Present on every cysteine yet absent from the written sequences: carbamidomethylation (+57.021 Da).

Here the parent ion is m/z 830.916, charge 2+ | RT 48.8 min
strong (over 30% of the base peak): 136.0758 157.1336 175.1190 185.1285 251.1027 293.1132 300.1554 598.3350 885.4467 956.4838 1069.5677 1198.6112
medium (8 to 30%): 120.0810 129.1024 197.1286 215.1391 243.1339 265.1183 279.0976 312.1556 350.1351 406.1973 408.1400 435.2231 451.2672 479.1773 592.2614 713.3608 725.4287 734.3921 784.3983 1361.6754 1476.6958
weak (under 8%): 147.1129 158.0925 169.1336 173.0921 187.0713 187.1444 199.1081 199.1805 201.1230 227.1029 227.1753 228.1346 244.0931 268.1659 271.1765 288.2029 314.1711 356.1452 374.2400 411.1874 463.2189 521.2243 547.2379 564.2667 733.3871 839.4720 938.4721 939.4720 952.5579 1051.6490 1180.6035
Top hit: LADYELATADFYLR
P(correct): 99%
Matched intensity: 85% | Backbone bonds with an ion: 12 of 13 | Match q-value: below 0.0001 | Organism: Aliivibrio salmonicida | Measured neutral mass: 1659.817 Da
Fragment assignments: 120.0810 [imm(F)] | 136.0758 [imm(Y)] | 157.1336 [a2] | 158.0925 [y1-NH3] | 173.0921 [int. AT] | 175.1190 [y1] | 185.1285 [b2] | 187.0713 [int. AD] | 215.1391 [int. EL-CO] | 243.1339 [int. EL] | 251.1027 [int. DY-CO] | 265.1183 [int. YE-CO] | 271.1765 [y2-NH3] | 279.0976 [int. DY] | 288.2029 [y2] | 293.1132 [int. YE] | 300.1554 [b3] | 314.1711 [int. ELA] | 350.1351 [int. ADY] | 406.1973 [int. YEL] | 408.1400 [int. DYE] | 435.2231 [a4] | 451.2672 [y3] | 463.2189 [b4] | 479.1773 [int. ADYE] | 521.2243 [int. DYEL] | 564.2667 [a5] | 592.2614 [b5] | 598.3350 [y4] | 713.3608 [y5] | 784.3983 [y6] | 885.4467 [y7] | 938.4721 [y8-H2O] | 939.4720 [y8-H2O iso1] | 956.4838 [y8] | 1069.5677 [y9] | 1180.6035 [y10-H2O] | 1198.6112 [y10] | 1361.6754 [y11] | 1476.6958 [y12]

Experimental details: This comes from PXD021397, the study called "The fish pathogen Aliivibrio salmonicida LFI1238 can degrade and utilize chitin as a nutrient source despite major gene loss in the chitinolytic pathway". Sample species: Aliivibrio salmonicida LFI1238. Protease: trypsin. Spectra were acquired by HCD fragmentation; the instrument was Q Exactive.